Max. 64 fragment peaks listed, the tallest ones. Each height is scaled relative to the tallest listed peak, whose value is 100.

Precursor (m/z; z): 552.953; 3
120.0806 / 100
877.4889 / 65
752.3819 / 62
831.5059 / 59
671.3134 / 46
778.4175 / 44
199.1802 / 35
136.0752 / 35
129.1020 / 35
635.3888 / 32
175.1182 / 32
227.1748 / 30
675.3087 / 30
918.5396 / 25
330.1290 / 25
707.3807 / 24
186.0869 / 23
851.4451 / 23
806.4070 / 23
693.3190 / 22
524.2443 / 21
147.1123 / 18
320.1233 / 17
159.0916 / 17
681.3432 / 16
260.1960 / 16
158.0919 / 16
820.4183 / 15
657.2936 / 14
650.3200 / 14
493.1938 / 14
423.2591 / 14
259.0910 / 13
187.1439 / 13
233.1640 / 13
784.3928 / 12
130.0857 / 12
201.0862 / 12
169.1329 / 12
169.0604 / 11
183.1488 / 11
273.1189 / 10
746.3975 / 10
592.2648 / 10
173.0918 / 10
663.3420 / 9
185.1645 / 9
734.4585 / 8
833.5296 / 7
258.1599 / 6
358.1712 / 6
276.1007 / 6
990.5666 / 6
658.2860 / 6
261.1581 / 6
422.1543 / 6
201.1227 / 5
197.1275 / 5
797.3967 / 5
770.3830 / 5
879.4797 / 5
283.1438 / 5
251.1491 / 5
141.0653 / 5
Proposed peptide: KNDFSTLVAEEYLK - very high, 99%
Modified residues: none | Elemental formula: C75H117N17O25 | Bonds covered: 9 of 13 | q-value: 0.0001 | From protein: PSD (MEDL_7270, A0A8S3Q7R0) | Location: 450-463 | Taxon: Mytilus edulis
Labelled peaks: 120.0806 imm. F; 129.1020 y1-18; 130.0857 y1-17; 136.0752 imm. Y; 147.1123 y1; 260.1960 y2; 330.1290 internal-AEE; 358.1712 b3; 422.1543 internal-EEY; 423.2591 y3; 493.1938 internal-AEEY; 592.2648 b5; 675.3087 b6-18; 681.3432 y5; 693.3190 b6; 752.3819 y6; 806.4070 b7; 851.4451 y7
Probably co-isolated: ILVATNLFGR, charge 2, m/z 552.33; its peaks: 175.1182 y1; 227.1748 b2; 707.3807 y6; 778.4175 y7; 877.4889 y8; 990.5666 y9

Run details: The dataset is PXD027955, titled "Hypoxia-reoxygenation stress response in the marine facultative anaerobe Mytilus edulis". The sample was obtained from Mytilus edulis. The sample: material: digestive gland mitochondria; extract: phosphoprotein enrichment; treatment: hypoxia-reoxygenation (10 min anoxia, 15 min reoxygenation). Digestion protease: trypsin. Acquisition instrument: Q Exactive.